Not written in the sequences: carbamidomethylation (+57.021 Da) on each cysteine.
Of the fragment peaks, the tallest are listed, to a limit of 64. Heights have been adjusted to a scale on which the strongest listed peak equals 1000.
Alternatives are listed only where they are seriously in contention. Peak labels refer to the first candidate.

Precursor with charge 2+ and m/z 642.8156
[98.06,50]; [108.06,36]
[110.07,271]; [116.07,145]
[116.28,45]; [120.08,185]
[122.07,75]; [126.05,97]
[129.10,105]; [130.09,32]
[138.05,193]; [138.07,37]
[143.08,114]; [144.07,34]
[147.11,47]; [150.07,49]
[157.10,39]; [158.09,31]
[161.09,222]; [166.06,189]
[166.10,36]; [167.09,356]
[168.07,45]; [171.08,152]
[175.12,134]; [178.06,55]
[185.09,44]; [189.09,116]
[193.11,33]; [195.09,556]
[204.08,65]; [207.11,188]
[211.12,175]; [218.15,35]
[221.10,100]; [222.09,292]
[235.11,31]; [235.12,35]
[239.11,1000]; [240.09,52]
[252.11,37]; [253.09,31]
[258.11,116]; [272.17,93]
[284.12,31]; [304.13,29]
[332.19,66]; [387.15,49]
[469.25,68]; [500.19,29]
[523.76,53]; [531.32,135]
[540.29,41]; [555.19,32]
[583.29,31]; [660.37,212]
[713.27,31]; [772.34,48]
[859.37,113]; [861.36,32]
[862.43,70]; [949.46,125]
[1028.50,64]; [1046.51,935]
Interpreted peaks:
175.12 y1
531.32 y5
660.37 y6
862.43 y8
949.46 y9
1046.51 y10
523.76 y10++
239.11 b2
158.09 y1-NH3
1028.50 y10-H2O
583.29 y11-H2O++
221.10 b2-H2O
304.13 b6-H2O++
211.12 a2
157.10 PS-CO internal
185.09 PS internal
235.12 HP internal
387.15 PSSD internal
110.07 immonium H
First choice: THPSSDEGIVSR 99%
Modified residues: none | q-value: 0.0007 | Protein: Uromodulin (UMOD, P07911) | Position in protein: 234-245 | Observed mass: 1283.617 Da

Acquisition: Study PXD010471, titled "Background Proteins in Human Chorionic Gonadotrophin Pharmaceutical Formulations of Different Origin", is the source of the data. Organism of origin: Homo sapiens. Enzyme used for proteolysis: trypsin. Instrument: Q Exactive, HCD.